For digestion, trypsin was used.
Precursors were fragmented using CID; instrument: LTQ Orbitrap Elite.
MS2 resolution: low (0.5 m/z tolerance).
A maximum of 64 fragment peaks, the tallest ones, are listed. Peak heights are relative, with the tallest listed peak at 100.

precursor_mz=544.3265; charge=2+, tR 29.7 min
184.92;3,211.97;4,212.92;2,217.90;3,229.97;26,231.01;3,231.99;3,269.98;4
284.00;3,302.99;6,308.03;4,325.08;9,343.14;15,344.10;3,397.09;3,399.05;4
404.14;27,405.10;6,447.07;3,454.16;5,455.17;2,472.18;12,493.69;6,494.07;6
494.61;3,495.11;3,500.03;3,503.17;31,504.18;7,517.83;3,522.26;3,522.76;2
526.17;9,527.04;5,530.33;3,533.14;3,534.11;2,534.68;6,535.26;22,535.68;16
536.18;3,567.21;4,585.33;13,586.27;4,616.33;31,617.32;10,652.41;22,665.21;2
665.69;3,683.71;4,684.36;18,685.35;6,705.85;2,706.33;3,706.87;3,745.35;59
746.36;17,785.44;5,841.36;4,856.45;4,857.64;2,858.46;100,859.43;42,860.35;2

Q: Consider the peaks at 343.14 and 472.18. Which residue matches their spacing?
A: Gap of 129.04 observed, consistent with residue mass 129.04 for glutamate (E).

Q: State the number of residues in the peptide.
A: Length: 10 residues.

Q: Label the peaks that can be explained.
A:
231.99 → y2
404.14 → y4
503.17 → y5
616.33 → y6
745.35 → y7
858.46 → y8
229.97 → b2
343.14 → b3
472.18 → b4
585.33 → b5
684.36 → b6
785.44 → b7
856.45 → b8
841.36 → y8-NH3
211.97 → b2-H2O
325.08 → b3-H2O
454.16 → b4-H2O
567.21 → b5-H2O
535.26 → precursor-H2O^2
405.10 → y4 isotope
504.18 → y5 isotope
586.27 → b5 isotope
617.32 → y6 isotope
685.35 → b6 isotope
746.36 → y7 isotope
857.64 → b8 isotope
859.43 → y8 isotope

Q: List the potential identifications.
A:
1. TKLELVTAGR (confidence 0.99)